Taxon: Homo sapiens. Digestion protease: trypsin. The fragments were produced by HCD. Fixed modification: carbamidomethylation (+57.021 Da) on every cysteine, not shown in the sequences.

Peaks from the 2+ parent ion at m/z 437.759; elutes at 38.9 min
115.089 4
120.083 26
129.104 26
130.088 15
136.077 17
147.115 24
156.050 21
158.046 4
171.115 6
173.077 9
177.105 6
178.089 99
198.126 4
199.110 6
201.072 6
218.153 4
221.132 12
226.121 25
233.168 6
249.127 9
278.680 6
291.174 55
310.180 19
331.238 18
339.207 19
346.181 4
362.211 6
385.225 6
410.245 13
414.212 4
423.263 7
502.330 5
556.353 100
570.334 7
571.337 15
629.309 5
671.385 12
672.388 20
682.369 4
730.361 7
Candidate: [+42.0106]-YLPQLAK (prob. 50%); or [+42.0106]-YIPQLAK (prob. 50%)
Leucine and isoleucine cannot be told apart here.
Neutral mass: 873.503 Da
Peak annotations under the best match: 129.104 y1-18 | 130.088 y1-17 | 136.077 imm. Y | 147.115 y1 | 178.089 a1 | 198.126 internal PQ-28 | 218.153 y2 | 226.121 internal PQ | 278.680 y5^2 | 291.174 a2 | 331.238 y3 | 339.207 internal LPQ | 410.245 internal PQLA | 556.353 y5